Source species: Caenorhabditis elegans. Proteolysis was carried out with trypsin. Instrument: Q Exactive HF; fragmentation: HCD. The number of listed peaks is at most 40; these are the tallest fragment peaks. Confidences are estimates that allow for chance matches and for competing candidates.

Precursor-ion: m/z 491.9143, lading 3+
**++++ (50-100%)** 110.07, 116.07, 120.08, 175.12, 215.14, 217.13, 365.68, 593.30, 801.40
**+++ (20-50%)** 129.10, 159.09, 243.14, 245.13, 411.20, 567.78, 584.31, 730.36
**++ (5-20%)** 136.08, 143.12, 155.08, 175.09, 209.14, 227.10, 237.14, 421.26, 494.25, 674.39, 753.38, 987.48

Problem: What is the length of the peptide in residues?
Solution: 12 residues long.

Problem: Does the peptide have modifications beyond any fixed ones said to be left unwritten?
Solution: None to report.

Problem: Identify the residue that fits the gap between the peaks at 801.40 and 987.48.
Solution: The difference is 186.08, which corresponds to tryptophan (W), residue mass 186.08.

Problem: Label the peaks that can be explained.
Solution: 110.07 H immonium, 120.08 F immonium, 159.09 W immonium, 175.12 y1, 215.14 a2, 217.13 internal PF-28, 227.10 internal EP, 243.14 b2, 245.13 internal PF, 365.68 y6^2, 411.20 y10^3, 421.26 y3, 494.25 y8^2, 567.78 y9^2, 593.30 y5, 730.36 y6, 801.40 y7, 987.48 y8

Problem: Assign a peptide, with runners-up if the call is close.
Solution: LEPFWAHGDFVR, probability 99%